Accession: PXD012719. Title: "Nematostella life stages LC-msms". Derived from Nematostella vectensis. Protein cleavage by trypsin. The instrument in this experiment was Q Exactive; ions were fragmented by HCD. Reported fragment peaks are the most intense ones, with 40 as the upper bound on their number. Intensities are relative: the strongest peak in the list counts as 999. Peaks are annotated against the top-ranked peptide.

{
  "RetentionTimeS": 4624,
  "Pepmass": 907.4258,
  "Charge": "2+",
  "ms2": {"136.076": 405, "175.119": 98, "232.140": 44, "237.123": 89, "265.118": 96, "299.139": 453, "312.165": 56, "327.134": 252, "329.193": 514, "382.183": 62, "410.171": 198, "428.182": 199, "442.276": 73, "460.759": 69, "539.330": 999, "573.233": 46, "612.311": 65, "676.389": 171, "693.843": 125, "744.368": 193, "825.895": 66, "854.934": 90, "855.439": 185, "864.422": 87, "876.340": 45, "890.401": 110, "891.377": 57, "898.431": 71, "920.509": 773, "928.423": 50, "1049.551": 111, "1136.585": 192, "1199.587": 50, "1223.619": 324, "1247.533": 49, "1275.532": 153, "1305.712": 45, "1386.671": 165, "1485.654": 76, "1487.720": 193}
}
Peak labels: 136.076 (imm. Y); 175.119 (y1); 232.140 (y2); 237.123 (int. YT-CO); 265.118 (int. YT); 299.139 (a2); 312.165 (y3-NH3); 327.134 (b2); 329.193 (y3); 410.171 (b3-H2O); 428.182 (b3); 442.276 (y4); 460.759 (y8++); 539.330 (y5); 573.233 (b4-H2O); 612.311 (y11++); 676.389 (y6); 693.843 (y12++); 744.368 (y13++); 825.895 (y14++); 876.340 (b7-H2O); 898.431 (precursor-H2O++); 920.509 (y8); 1049.551 (y9); 1136.585 (y10); 1223.619 (y11); 1247.533 (a10); 1275.532 (b10); 1386.671 (y12); 1487.720 (y13)
Assignment: YYTYSSEPFHPLPGR [99%]
Modified residues: none | Formula: C86H116N20O24 | Calculated monoisotopic mass: 1812.8471 Da | Intensity explained: 89% | Specificity: one end was not made by the enzyme